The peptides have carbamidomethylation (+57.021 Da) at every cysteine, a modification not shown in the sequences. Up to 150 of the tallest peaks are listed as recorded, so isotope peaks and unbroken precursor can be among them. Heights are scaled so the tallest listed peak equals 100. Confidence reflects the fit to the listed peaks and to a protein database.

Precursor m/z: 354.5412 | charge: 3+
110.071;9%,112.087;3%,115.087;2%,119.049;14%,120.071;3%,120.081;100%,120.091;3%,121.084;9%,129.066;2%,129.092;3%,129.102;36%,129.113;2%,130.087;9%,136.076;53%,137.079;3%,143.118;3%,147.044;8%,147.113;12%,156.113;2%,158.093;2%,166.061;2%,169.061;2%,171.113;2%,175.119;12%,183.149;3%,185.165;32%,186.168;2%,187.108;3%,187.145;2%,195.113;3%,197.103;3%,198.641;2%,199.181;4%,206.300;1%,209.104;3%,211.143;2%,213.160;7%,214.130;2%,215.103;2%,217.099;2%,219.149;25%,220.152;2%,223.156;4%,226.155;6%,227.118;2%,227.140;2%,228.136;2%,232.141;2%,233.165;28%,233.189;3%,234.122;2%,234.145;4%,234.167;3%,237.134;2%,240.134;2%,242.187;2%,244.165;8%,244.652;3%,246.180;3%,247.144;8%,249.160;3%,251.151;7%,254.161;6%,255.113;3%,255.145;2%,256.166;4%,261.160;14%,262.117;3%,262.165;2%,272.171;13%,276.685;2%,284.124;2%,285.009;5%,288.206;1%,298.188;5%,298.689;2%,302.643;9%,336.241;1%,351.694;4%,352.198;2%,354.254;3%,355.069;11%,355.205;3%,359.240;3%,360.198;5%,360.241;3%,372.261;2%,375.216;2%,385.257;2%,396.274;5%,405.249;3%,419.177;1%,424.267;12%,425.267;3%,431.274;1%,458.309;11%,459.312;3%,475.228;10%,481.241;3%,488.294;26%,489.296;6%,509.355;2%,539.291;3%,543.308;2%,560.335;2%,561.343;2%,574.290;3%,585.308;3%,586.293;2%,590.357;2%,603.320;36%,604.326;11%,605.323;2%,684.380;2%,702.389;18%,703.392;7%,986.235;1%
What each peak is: 112.087 [imm. R-17]; 120.081 [imm. F]; 121.084 [imm. F M+1]; 129.102 [y1-18]; 129.113 [imm. R]; 130.087 [y1-17]; 147.113 [y1]; 219.149 [a2]; 220.152 [a2 M+1]; 244.652 [y5(2+)]; 247.144 [b2]; 351.694 [y7(2+)]; 352.198 [y7(2+) M+1]; 431.274 [y4]; 488.294 [y5]; 489.296 [y5 M+1]; 585.308 [y6-18]; 586.293 [y6-17]; 603.320 [y6]; 604.326 [y6 M+1]; 605.323 [y6 M+2]; 684.380 [b7-18]; 702.389 [b7]; 703.392 [b7 M+1]
Likeliest peptide: VFLVDGAGRK (confidence 0.99)
PTMs: none
Molecular formula: C48H80N14O13
Calculated monoisotopic mass: 1060.6029 Da
Matched intensity: 41%
Cleavages seen: 7 of 9
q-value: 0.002
Protein match: inorganic diphosphatase (LOC100829807, I1IET3)
Neutral mass: 1060.602 Da

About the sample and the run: The sample analysed here came from Brachypodium distachyon. For digestion, trypsin was used. Instrument and fragmentation method: Q Exactive HF, HCD.